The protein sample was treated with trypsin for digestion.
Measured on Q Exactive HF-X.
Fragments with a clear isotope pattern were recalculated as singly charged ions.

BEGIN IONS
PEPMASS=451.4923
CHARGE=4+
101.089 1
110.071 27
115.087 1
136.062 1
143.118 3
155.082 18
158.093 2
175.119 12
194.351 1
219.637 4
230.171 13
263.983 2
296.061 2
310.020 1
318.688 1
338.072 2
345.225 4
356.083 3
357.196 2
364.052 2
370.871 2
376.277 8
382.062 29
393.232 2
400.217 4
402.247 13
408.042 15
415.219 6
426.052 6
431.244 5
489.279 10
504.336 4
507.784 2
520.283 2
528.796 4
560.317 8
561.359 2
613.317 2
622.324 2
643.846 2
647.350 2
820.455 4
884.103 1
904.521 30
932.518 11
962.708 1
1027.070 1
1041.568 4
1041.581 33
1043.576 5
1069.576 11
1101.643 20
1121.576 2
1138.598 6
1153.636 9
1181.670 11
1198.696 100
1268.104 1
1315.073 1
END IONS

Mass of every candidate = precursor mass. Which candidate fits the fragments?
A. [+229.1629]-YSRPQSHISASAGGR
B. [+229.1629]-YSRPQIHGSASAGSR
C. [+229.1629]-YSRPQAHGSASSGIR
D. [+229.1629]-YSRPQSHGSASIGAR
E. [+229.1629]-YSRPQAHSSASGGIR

[+229.1629]-YSRPQAHSSASGGIR (E).

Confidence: secure, 99%
Fragment annotation: 110.071 [imm(H)] | 158.093 [y1-NH3] | 175.119 [y1] | 230.171 [intact tag] | 318.688 [b3^2] | 345.225 [y3] | 357.196 [b7^3] | 393.232 [b1] | 402.247 [y4] | 415.219 [b9^3] | 431.244 [b5^2] | 489.279 [y5] | 560.317 [y6] | 613.317 [b9-H2O^2] | 622.324 [b9^2] | 647.350 [y7] | 904.521 [a6] | 932.518 [b6] | 1041.581 [a7] | 1069.576 [b7] | 1138.598 [b8-H2O]